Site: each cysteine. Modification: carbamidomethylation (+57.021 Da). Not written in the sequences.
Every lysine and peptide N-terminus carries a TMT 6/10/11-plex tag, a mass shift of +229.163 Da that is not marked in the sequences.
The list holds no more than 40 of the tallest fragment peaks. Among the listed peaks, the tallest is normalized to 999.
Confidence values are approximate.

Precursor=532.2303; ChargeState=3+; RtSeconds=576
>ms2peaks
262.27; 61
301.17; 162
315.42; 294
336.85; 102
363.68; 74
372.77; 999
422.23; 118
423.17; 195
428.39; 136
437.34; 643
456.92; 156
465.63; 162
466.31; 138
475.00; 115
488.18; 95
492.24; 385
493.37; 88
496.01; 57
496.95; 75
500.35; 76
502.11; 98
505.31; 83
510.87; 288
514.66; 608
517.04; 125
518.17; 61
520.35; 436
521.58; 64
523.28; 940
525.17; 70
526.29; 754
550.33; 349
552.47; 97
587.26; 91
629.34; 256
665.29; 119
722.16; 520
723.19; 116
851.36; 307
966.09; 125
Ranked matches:
  FDHDEGDQCSR [near certain, 99%]
Modifications: only the fixed ones | Elemental formula: C61[13C]4H96N19[15N]O25S | Calculated monoisotopic mass: 1593.6681 Da | Error: +0.6 ppm | Matched intensity: 68% | Cleavages seen: 8 of 10 | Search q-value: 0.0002 | Source protein: cGMP-specific 3',5'-cyclic phosphodiesterase (PDE5A, O76074) | Location: 141-151 | Organism: Homo sapiens | Measured neutral mass: 1593.669 Da
Assignments:
  262.27 y2
  315.42 b3^2
  372.77 b4^2
  422.23 y3
  428.39 b5-H2O^2
  437.34 b5^2
  456.92 b6-H2O^2
  465.63 b6^2
  492.24 b2
  493.37 b2 13C
  523.28 b7^2
  526.29 p-H2O^3
  550.33 y4
  552.47 y9^2
  587.26 b8^2
  629.34 b3
  665.29 y5
  722.16 y6
  723.19 y6 13C
  851.36 y7

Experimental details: This sample is of Homo sapiens origin. Sample conditions: run type: fraction series; material: hiPSC-derived pancreatic endocrine cells and adult pancreatic islets (mixed in TMT pool); extract: basic pH reversed-phase peptide fraction. Peptides were produced with trypsin as the protease. The measurements used Orbitrap Fusion as the mass spectrometer and CID for fragmentation. Fragment tolerance: 0.5 m/z.